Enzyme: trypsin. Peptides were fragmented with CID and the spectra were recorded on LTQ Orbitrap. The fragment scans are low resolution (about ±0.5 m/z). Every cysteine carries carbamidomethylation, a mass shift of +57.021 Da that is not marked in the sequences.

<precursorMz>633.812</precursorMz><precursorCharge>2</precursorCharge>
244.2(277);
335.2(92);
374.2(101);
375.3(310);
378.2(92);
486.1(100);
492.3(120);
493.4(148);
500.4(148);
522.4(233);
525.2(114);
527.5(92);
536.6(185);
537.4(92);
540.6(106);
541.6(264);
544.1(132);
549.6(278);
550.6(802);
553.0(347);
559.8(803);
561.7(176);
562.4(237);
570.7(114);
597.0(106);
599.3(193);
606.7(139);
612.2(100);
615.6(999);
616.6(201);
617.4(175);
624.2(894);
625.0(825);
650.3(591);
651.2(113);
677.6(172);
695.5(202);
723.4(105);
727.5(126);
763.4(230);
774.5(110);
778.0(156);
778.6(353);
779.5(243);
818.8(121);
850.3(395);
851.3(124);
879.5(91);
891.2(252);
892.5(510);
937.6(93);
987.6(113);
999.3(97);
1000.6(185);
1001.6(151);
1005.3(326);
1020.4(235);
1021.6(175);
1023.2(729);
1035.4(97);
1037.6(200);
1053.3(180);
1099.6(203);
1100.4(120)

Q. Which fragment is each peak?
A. y_6 = 650.3, b_10 = 892.5, y_8 = 850.3, y_3 = 375.3, y_2 = 244.2, y_4 = 522.4, y_7 = 763.4, b_7-H2O = 599.3, b_9-H2O = 727.5, y_8 iso1 = 851.3, y_6 iso1 = 651.2, y_10 = 1035.4

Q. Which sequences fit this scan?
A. GSSGQSLGAFMPK [0.99]

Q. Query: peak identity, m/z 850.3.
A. The peak at m/z 850.3 comes from y_8, that is, the last 8 residues (SLGAFMPK), charge 1+.